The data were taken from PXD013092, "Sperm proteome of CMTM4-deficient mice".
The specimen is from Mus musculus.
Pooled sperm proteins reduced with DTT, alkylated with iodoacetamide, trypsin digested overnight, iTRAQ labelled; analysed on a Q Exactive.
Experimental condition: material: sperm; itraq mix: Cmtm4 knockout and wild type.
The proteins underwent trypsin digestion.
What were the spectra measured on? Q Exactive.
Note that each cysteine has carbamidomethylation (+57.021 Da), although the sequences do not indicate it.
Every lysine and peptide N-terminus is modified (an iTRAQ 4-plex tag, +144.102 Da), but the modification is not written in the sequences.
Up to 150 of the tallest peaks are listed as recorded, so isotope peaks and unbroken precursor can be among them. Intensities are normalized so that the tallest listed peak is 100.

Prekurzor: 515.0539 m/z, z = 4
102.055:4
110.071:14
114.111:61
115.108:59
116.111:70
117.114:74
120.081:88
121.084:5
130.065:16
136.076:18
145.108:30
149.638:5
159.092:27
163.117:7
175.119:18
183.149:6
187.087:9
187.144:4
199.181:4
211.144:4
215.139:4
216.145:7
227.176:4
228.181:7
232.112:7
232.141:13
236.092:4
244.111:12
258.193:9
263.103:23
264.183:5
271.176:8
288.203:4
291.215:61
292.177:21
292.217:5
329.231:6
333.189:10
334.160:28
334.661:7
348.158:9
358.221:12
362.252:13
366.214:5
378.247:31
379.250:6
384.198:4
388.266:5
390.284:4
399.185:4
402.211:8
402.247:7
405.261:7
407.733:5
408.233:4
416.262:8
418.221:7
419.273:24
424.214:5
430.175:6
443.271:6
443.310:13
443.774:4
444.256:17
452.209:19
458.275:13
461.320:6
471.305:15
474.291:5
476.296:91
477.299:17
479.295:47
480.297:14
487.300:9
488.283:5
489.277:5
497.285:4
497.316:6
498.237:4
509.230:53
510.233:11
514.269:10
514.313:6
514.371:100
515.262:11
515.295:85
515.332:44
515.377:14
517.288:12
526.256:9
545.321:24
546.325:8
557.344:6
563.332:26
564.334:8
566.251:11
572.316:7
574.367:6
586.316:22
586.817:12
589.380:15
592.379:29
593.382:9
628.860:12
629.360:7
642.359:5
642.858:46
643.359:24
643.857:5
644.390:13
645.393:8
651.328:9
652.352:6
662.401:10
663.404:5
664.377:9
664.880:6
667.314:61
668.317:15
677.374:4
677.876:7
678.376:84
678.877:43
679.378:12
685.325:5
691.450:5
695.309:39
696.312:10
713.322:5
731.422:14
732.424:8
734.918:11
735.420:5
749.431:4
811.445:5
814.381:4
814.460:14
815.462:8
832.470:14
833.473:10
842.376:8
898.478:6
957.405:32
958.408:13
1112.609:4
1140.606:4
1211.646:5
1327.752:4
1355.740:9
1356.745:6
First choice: ALESPERPFLAILGGAK
Estimated confidence: 0.99
Modifications: only the fixed ones | Formula: C89[13C]6H157N23[15N]2O25 | Theoretical neutral mass: 2056.1924 Da | Explained intensity: 39% | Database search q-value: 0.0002 | From protein: Phosphoglycerate kinase 1 (Pgk1, P09411) | Protein positions: 200-216
Explained peaks:
mz,ion
102.06,E immonium
114.11,reporter ion
115.11,reporter ion
116.11,reporter ion
117.11,reporter ion
120.08,F immonium
121.08,F immonium 13C
145.11,whole tag
216.15,b1
291.22,y1
292.22,y1 13C
329.23,b2
362.25,y2
402.25,y3-NH3
419.27,y3
458.28,b3
476.30,y4
477.30,y4 13C
514.31,internal RPFL
557.34,y10-NH3++
586.32,b9++
586.82,b9++ 13C
589.38,y5
642.36,b5
642.86,b10++
643.36,b10++ 13C
643.86,b10++ 13C2
678.38,b11++
678.88,b11++ 13C
679.38,b11++ 13C2
734.92,b12++
735.42,b12++ 13C
1327.75,a11
1355.74,b11
1356.75,b11 13C